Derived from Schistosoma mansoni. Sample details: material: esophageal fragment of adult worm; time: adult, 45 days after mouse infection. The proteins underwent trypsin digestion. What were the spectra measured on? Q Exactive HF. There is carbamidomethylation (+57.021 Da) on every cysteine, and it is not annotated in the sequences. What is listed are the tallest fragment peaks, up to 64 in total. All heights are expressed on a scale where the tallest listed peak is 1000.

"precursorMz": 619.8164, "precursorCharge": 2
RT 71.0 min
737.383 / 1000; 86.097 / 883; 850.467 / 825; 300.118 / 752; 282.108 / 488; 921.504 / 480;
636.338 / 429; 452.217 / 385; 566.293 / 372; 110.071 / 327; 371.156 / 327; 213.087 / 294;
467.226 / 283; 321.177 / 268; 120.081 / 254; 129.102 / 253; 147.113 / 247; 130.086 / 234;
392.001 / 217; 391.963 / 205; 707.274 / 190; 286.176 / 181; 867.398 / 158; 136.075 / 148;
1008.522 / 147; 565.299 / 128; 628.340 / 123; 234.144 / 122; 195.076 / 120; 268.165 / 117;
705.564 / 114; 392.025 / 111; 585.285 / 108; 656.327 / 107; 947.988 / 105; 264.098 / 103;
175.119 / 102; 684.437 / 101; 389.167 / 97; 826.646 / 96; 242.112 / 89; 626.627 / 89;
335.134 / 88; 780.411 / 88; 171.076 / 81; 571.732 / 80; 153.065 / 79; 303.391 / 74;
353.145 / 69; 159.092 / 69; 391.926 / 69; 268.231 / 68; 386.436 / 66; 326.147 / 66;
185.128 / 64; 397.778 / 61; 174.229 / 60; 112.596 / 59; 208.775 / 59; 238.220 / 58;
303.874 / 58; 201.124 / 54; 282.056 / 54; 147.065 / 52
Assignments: 86.10 is immonium L/I, 129.10 is y1-H2O, 130.09 is y1-NH3, 147.11 is y1, 185.13 is int AL, 213.09 is b2-H2O, 234.14 is y2, 268.17 is int ALT-H2O, 286.18 is int ALT, 300.12 is b3-H2O, 321.18 is y3, 371.16 is b4-H2O, 389.17 is b4, 452.22 is y4, 565.30 is y5, 585.29 is b6-H2O, 636.34 is y6, 656.33 is b7-H2O, 737.38 is y7, 850.47 is y8, 921.50 is y9
Peptide matches:
* [Acetyl]-STSALTALMSSK 0.99
Elemental formula: C51H91N13O20S
Explained intensity: 58%
Backbone bonds with an ion: 9 of 11
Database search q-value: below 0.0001
From protein: Putative polypyrimidine tract binding protein (A0A3Q0KEH4)
Location: 2-13
Taxon: Schistosoma mansoni
Residues whose order the peaks leave open: S1-S3